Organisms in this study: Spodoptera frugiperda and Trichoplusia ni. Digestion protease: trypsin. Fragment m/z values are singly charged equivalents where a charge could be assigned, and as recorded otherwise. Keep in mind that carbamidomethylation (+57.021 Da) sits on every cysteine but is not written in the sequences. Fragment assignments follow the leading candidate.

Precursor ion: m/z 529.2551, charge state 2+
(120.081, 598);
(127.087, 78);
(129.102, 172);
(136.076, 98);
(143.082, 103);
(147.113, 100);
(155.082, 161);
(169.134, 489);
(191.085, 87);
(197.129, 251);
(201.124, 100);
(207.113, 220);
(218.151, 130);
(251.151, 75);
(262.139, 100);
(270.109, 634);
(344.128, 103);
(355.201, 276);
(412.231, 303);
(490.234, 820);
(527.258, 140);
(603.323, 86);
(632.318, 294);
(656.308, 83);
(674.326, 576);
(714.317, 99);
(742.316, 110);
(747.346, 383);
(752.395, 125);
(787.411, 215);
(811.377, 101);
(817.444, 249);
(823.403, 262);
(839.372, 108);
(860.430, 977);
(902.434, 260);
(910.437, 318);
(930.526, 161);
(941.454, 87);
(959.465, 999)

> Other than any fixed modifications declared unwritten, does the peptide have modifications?
Negative.

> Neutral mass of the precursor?
That works out to 1056.496 Da: (m/z − 1.00728) × 2.

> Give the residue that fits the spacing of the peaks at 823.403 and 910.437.
Observed difference: 87.034. Matching residue: serine (S). Residue mass: 87.032.

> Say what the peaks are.
| m/z | ion |
|---|---|
| 120.081 | imm(F) |
| 129.102 | y1-H2O |
| 136.076 | imm(Y) |
| 147.113 | y1 |
| 207.113 | a2 |
| 262.139 | y2 |
| 344.128 | int. PMD |
| 490.234 | y4 |
| 603.323 | y5 |
| 823.403 | y7 |
| 910.437 | y8 |

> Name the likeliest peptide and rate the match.
FSGYIPMDK 0.99